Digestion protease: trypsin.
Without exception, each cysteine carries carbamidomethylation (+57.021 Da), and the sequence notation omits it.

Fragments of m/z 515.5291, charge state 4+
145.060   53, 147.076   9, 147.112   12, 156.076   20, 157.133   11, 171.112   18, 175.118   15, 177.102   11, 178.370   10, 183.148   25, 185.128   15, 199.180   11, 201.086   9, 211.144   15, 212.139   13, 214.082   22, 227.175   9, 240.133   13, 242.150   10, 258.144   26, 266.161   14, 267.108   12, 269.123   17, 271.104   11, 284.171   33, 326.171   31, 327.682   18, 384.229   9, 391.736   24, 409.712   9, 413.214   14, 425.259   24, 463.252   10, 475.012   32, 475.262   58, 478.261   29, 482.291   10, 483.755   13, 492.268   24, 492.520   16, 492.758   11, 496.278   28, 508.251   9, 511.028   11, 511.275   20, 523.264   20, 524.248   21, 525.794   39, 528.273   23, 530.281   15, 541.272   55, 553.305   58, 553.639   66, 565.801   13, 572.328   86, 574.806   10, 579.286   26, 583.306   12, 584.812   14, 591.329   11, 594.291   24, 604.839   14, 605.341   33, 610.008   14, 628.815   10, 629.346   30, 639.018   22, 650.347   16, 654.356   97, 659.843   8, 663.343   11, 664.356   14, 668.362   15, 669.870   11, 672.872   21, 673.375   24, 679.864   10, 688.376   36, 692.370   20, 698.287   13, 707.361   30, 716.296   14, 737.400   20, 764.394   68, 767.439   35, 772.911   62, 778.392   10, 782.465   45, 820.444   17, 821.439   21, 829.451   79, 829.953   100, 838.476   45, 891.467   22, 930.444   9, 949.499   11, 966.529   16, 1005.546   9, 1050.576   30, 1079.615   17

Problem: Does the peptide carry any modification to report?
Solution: None.

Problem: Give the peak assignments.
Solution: b2 (145.060), y1 (147.112), int LA-CO (157.133), int GI (171.112), int LA (185.128), int IL-CO (199.180), int AE (201.086), b3-H2O (214.082), int IL (227.175), int SGI-H2O (240.133), int QL (242.150), int SGI (258.144), y2-H2O (266.161), int EH (267.108), b4-H2O (271.104), y2 (284.171), y5 2+ (327.682), y3 (413.214), y8-NH3 2+ (475.262), int EHQL (508.251), parent-H2O 4+ (511.028), parent-NH3 4+ (511.275), y4-H2O (523.264), y4-NH3 (524.248), y4 (541.272), y14 3+ (553.305), y14 3+ M+1 (553.639), y16 3+ (610.008), y17 3+ (639.018), y5 (654.356), y11-NH3 2+ (664.356), y11 2+ (672.872), y11 2+ M+1 (673.375), y12 2+ (737.400), y13-NH3 2+ (764.394), y6 (767.439), y13 2+ (772.911), y14-H2O 2+ (820.444), y14 2+ (829.451), y14 2+ M+1 (829.953), y7 (838.476), y8-NH3 (949.499), y8 (966.529), y9 (1079.615)

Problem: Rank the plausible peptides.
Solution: GSSGILAEHQLQALLQEHK (99%)

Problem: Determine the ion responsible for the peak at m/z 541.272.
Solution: m/z 541.272 corresponds to y4, i.e. the last 4 residues (QEHK), charge 1+.

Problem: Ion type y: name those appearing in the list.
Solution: y1, y2, y3, y4, y5, y6, y7, y8, y9, y11, y12, y13, y14, y16 and y17.

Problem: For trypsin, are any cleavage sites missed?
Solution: It has none.

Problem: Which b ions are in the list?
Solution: b2.